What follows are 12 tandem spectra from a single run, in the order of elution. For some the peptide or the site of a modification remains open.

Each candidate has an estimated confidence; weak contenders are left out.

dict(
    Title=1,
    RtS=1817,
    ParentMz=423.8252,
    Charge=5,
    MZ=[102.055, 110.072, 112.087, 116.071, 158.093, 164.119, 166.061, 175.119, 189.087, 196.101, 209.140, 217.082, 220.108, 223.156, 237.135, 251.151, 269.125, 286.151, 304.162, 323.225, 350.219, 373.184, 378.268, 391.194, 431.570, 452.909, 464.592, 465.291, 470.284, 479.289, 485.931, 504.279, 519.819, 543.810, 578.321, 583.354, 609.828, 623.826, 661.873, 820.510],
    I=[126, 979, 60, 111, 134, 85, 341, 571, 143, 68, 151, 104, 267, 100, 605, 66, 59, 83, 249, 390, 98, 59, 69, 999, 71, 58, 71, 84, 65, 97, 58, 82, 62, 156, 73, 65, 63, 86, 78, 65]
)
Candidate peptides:
#1 (tmtpro)-VHITLSTHEC(cam)AGLSER isolated at M+1 [35%]
Ion assignments:
102.055 Imm-E
110.072 Imm-H
112.087 Imm-R-NH3
158.093 y1-NH3
175.119 y1
189.087 int. ST
196.101 y3(2+)
217.082 int. SE
223.156 int. HI-CO
251.151 int. HI
286.151 y2-H2O
304.162 y2
373.184 y3-H2O
391.194 y3
504.279 y4
519.819 b7-H2O(2+)
661.873 b9(2+)

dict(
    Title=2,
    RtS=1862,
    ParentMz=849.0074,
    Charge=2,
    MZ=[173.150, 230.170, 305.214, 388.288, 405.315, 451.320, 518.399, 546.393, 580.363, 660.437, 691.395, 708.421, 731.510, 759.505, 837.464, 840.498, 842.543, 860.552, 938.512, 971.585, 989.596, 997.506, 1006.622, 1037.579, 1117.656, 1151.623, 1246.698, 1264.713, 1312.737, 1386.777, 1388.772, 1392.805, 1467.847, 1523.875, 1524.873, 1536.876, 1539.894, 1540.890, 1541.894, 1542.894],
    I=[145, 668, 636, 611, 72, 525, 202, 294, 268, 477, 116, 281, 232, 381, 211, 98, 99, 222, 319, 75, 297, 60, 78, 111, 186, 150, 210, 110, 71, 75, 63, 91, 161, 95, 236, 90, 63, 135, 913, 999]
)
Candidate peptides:
#1 K(tmtpro)LNVTEQEK(tmtpro) [50%]
#2 (tmtpro)-KLNVTEQEK(tmtpro) [50%]
The doubt is over which residue is modified.
Ion assignments (first sequence):
305.214 intact tag
405.315 a1
451.320 y1
518.399 a2
546.393 b2
580.363 y2
660.437 b3
691.395 y3-NH3
708.421 y3
731.510 a4
759.505 b4
837.464 y4
840.498 precursor-NH3(2+)
842.543 b5-H2O
860.552 b5
938.512 y5
971.585 b6-H2O
989.596 b6
1037.579 y6
1117.656 b7
1151.623 y7
1246.698 b8
1264.713 y8

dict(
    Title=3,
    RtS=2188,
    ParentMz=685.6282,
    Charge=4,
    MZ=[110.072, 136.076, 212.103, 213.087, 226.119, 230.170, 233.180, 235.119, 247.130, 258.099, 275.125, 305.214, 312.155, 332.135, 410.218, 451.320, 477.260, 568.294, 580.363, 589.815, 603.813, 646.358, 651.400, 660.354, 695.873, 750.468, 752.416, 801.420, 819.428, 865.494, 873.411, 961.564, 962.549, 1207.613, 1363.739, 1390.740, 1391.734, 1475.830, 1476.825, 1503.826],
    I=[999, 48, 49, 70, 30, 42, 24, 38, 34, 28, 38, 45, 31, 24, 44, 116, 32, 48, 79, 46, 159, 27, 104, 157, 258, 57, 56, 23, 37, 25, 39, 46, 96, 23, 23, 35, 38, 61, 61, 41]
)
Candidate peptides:
#1 (tmtpro)-RDQNYPGAIAIHHPN(deam)VAEK(tmtpro) [85%]
#2 (tmtpro)-RDQNYPGAIAIHHPNVAEK(tmtpro) isolated at M+1 [10%]
Deamidation and a 13C precursor both add about 1 Da.
Ion assignments (first sequence):
110.072 Imm-H
136.076 Imm-Y
213.087 int. PN(deam)
226.119 int. PGA
235.119 int. HP
247.130 int. HH-CO
275.125 int. HH
305.214 intact tag
312.155 int. PN(deam)V
451.320 y1
568.294 b7(2+)
580.363 y2
603.813 b8(2+)
651.400 y3
660.354 b9(2+)
695.873 b10(2+)
750.468 y4
752.416 b11(2+)
801.420 b4-NH3
865.494 y5
962.549 y6
1390.740 b10
1391.734 b10 iso1
1475.830 a11
1476.825 a11 iso1
1503.826 b11

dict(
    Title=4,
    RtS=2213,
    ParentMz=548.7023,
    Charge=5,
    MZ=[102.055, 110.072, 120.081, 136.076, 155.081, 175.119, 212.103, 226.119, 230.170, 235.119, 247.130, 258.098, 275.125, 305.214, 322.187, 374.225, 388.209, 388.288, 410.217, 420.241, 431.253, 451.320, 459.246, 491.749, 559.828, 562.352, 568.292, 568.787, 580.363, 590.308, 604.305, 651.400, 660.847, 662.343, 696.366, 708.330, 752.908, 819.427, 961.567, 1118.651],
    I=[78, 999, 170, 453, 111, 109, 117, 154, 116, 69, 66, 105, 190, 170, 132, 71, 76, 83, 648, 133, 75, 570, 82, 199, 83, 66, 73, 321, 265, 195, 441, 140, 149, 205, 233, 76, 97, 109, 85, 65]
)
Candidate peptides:
#1 (tmtpro)-RDQN(deam)YPGAIAIHHPNVAEK(tmtpro) [90%]
#2 (tmtpro)-RDQ(deam)NYPGAIAIHHPNVAEK(tmtpro) [5%]
The doubt is over which residue is modified.
Ion assignments (first sequence):
102.055 Imm-E
110.072 Imm-H
136.076 Imm-Y
155.081 int. PG
212.103 int. PN
226.119 int. PGA
235.119 int. HP
247.130 int. HH-CO
275.125 int. HH
305.214 intact tag
322.187 int. AIH
388.209 int. IHH
410.217 b4(2+)
451.320 y1
459.246 int. AIHH
491.749 b5(2+)
562.352 y2-H2O
568.787 b7(2+)
580.363 y2
604.305 b8(2+)
651.400 y3
660.847 b9(2+)
696.366 b10(2+)
752.908 b11(2+)
819.427 b4
961.567 y6

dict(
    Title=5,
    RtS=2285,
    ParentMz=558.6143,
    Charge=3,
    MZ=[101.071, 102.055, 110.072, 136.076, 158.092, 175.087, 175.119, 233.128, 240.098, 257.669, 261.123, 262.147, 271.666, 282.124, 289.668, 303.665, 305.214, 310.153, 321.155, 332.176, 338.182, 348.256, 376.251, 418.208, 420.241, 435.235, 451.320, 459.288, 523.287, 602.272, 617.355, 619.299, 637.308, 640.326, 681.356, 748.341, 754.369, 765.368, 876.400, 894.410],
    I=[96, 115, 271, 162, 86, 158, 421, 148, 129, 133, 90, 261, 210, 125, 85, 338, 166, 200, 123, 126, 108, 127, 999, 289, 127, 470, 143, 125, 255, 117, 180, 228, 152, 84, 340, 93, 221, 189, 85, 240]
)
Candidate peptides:
#1 (tmtpro)-AM(ox)TGVEQW(ox)PYR [90%]
Ion assignments:
101.071 Imm-Q
102.055 Imm-E
136.076 Imm-Y
158.092 y1-NH3
175.119 y1
233.128 int. PY-CO
261.123 int. PY
305.214 intact tag
321.155 y2-NH3
338.182 y2
348.256 a1
376.251 b1
418.208 y3-NH3
435.235 y3
459.288 b2-CH4SO
523.287 b2
617.355 b4-CH4SO
619.299 y4-H2O
637.308 y4
681.356 b4
748.341 y5-NH3
765.368 y5
876.400 y6-H2O
894.410 y6

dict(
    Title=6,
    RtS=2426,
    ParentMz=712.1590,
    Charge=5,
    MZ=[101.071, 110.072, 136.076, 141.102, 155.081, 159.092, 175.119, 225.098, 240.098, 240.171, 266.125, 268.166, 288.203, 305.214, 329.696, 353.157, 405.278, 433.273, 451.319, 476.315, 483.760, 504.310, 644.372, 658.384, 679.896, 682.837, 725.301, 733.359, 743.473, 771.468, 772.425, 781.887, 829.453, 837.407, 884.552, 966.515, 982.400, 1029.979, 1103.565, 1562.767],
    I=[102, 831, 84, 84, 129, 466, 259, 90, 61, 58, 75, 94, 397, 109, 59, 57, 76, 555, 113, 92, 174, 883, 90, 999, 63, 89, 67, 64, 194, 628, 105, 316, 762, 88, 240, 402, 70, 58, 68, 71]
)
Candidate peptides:
#1 (tmtpro)-QAPGLLWDASHQQEQPTSSSHHGGAGAVEIR isolated at M+1 [98%]
Ion assignments:
101.071 Imm-Q
110.072 Imm-H
155.081 int. PG
159.092 Imm-W
175.119 y1
225.098 int. SH
266.125 int. HQ
268.166 int. PGL
288.203 y2
305.214 intact tag
353.157 int. SHQ
405.278 a1
433.273 b1
476.315 a2
483.760 y10(2+)
504.310 b2
644.372 y6
658.384 b4
682.837 y14(2+)
733.359 y15(2+)
743.473 a5
771.468 b5
772.425 y8
781.887 y16(2+)
829.453 y9
837.407 y17-NH3(2+)
884.552 b6
966.515 y10
1029.979 y20-NH3(2+)
1103.565 y11
1562.767 y16

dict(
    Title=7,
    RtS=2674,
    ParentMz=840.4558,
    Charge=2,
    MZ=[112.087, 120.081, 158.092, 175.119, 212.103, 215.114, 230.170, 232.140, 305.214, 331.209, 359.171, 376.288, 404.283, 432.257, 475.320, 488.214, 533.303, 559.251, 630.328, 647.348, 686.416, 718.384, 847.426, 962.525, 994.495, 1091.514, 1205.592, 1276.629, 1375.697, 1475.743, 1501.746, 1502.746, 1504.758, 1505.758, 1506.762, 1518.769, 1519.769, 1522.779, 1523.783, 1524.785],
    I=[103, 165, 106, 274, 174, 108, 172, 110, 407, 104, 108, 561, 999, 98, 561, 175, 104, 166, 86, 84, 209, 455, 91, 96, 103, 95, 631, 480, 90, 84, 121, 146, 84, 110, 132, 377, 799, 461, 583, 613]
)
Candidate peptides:
#1 (tmtpro)-VAPNFEANTTVGR [99%]
Ion assignments:
112.087 Imm-R-NH3
120.081 Imm-F
158.092 y1-NH3
175.119 y1
212.103 int. PN
215.114 y2-NH3
232.140 y2
305.214 intact tag
331.209 y3
359.171 int. PNF
376.288 a1
404.283 b1
432.257 y4
475.320 b2
488.214 int. PNFE
533.303 y5
559.251 int. PNFEA
647.348 y6
686.416 b4
718.384 y7
847.426 y8
962.525 b6
994.495 y9
1091.514 y10-NH3
1205.592 y11
1276.629 y12

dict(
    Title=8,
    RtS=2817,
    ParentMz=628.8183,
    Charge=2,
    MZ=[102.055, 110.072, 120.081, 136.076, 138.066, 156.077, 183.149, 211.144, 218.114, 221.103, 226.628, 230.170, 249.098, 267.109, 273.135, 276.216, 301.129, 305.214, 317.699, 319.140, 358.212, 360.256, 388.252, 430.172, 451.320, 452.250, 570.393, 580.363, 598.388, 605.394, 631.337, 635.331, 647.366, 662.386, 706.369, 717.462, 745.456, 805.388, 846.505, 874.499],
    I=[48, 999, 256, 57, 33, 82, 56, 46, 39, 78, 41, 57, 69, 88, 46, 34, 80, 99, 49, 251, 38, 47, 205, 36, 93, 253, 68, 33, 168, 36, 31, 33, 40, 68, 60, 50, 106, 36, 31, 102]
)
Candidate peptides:
#1 (tmtpro)-M(ox)PLFEHY [90%]
Ion assignments:
102.055 Imm-E
110.072 Imm-H
120.081 Imm-F
136.076 Imm-Y
183.149 int. PL-CO
211.144 int. PL
249.098 int. EH-H2O
267.109 int. EH
301.129 y2-H2O
305.214 intact tag
319.140 y2
358.212 int. PLF
430.172 y3-H2O
452.250 b1
598.388 b3-CH4SO
662.386 b3
745.456 b4-CH4SO
805.388 y6
874.499 b5-CH4SO

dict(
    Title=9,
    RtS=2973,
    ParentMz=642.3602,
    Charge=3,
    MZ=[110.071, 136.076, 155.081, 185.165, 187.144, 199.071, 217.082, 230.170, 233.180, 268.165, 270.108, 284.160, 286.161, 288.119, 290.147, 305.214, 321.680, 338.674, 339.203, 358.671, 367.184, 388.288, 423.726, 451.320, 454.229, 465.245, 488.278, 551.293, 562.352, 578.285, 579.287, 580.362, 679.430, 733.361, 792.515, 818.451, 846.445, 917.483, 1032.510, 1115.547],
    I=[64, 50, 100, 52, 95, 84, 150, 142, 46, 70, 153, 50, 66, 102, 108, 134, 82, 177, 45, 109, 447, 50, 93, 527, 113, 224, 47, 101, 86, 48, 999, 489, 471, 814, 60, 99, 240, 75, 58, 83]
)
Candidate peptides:
#1 (tmtpro)-C(cam)NPGLADTIVEK(tmtpro) [99%]
Ion assignments:
155.081 int. PG
199.071 int. DT-H2O
217.082 int. DT
268.165 int. PGL
270.108 int. ADT-H2O
288.119 int. ADT
305.214 intact tag
339.203 int. PGLA
451.320 y1
454.229 int. PGLAD
465.245 b1
551.293 a2
562.352 y2-H2O
579.287 b2
580.362 y2
679.430 y3
733.361 b4
792.515 y4
818.451 a5
846.445 b5
917.483 b6
1032.510 b7
1115.547 b8-H2O

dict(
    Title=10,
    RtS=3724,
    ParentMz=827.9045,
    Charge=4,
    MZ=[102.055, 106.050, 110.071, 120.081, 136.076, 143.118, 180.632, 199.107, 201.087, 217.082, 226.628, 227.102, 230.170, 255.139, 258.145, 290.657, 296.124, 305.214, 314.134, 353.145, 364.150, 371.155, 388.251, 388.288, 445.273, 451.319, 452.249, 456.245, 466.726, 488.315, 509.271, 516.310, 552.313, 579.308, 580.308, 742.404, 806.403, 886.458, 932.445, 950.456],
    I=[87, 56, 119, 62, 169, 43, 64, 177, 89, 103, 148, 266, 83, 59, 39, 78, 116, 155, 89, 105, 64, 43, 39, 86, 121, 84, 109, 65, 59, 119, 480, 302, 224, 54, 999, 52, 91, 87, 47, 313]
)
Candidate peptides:
#1 (tmtpro)-M(ox)GAPESGLAEYLFDK(tmtpro)HTLGDSDNES isolated at M+1 [90%]
Ion assignments:
102.055 Imm-E
106.050 y1
110.071 Imm-H
120.081 Imm-F
136.076 Imm-Y
199.107 int. PE-CO
201.087 int. AE
217.082 y2-H2O
227.102 int. PE
258.145 int. SGL
296.124 int. PES-H2O
305.214 intact tag
314.134 int. PES
364.150 int. AEY
371.155 int. PESG
445.273 b2-CH4SO
452.249 b1
509.271 b2
516.310 b3-CH4SO
552.313 a3
580.308 b3
742.404 b5-CH4SO
806.403 b5
886.458 b7-CH4SO
932.445 b7-H2O
950.456 b7

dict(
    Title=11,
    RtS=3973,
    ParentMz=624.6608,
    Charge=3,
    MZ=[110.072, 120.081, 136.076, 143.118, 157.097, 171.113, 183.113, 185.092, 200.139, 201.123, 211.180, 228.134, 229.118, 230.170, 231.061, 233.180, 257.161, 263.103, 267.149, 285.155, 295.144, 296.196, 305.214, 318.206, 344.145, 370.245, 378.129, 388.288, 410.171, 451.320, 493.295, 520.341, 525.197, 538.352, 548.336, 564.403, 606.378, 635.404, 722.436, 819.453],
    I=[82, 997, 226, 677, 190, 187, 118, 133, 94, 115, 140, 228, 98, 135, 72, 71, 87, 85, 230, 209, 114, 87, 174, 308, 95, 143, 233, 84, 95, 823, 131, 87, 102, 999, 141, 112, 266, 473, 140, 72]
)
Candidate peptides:
#1 GIGGIFFDDLDSPSK(tmtpro) [99%]
Ion assignments:
120.081 Imm-F
143.118 a2
157.097 int. SP-CO
171.113 b2
185.092 int. SP
200.139 a3
201.123 int. DL-CO
228.134 b3
229.118 int. DL
231.061 int. DD
257.161 a4
263.103 int. FD
267.149 int. FF-CO
285.155 b4
295.144 int. FF
305.214 intact tag
318.206 y3(2+)
344.145 int. DDL
378.129 int. FDD
410.171 int. FFD
451.320 y1
520.341 y2-H2O
525.197 int. FFDD
538.352 y2
635.404 y3
722.436 y4
819.453 y5-H2O

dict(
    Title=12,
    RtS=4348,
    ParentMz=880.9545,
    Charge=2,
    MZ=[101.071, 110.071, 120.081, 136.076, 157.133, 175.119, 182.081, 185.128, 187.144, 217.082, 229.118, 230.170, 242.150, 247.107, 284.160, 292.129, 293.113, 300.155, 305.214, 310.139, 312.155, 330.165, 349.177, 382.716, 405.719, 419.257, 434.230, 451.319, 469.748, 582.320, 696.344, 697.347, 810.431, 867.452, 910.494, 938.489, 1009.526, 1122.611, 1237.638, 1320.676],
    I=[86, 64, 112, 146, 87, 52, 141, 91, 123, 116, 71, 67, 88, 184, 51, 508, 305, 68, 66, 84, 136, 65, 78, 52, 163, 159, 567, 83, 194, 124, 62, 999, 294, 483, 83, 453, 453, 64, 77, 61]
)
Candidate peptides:
#1 (tmtpro)-NYDIGAALDTIQY [99%]
Ion assignments:
101.071 Imm-Q
136.076 Imm-Y
157.133 int. AL-CO
182.081 y1
185.128 int. AL
217.082 int. DT
229.118 int. DI
242.150 int. IQ
292.129 y2-H2O
293.113 y2-NH3
300.155 int. ALD
305.214 intact tag
310.139 y2
312.155 int. LDT-H2O
330.165 int. LDT
419.257 b1
582.320 b2
697.347 b3
810.431 b4
867.452 b5
910.494 a6
938.489 b6
1009.526 b7
1122.611 b8
1237.638 b9
1320.676 b10-H2O

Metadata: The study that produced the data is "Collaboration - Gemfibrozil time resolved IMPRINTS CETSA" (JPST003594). The sample was prepared from Homo sapiens. PC3 cells treated with gemfibrozil or DMSO, heat-challenged at several temperatures, soluble proteins digested, TMT16 labelled and pooled per temperature, fractionated offline, analysed on a Q Exactive. Conditions of this sample: strain: PC3; fraction: 8. Cleaved with trypsin. The measurements used Q Exactive as the mass spectrometer and HCD for fragmentation.